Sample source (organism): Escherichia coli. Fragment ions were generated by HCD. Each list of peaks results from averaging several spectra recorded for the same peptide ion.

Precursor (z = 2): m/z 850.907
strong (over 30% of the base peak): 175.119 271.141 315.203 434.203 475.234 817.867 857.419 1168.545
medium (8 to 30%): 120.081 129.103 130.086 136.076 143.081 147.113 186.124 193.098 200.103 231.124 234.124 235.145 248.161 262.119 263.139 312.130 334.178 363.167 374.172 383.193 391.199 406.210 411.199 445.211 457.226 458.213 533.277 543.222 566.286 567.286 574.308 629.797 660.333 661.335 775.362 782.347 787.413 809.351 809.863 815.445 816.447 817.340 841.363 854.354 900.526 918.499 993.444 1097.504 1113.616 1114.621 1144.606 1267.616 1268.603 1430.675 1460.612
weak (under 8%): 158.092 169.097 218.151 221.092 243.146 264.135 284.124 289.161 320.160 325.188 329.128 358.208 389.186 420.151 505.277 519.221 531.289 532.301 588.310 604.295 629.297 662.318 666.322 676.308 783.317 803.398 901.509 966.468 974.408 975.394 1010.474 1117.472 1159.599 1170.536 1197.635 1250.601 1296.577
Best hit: AAQYVASHPGE[+15.9949]VC[+57.0215]PAK, confident
PTMs: oxidation on E11 and carbamidomethylation on C13
Elemental formula: C73H113N21O24S
Explained intensity: 39%
Backbone bonds with an ion: 11 of 15
Species: Escherichia coli
Ion assignments: 147.113 y1+ | 218.151 y2+ | 315.203 y3+ | 475.234 y4+ | 574.308 y5+ | 1010.474 y9+ | 1097.504 y10+ | 1168.545 y11+ | 1267.616 y12+ | 1430.675 y13+ | 143.081 b2+ | 271.141 b3+ | 434.203 b4+ | 533.277 b5+ | 129.103 y1-H2O+ | 130.086 y1-NH3+ | 457.226 y4-H2O+ | 458.213 y4-NH3+ | 993.444 y9-NH3+ | 243.146 a3+ | 406.210 a4+ | 505.277 a5+ | 329.128 internal C[+57.0215]PA | 334.178 internal YVA | 363.167 internal AQY | 391.199 internal QYV | 136.076 Imm-Y | 1268.603 y12+ M+1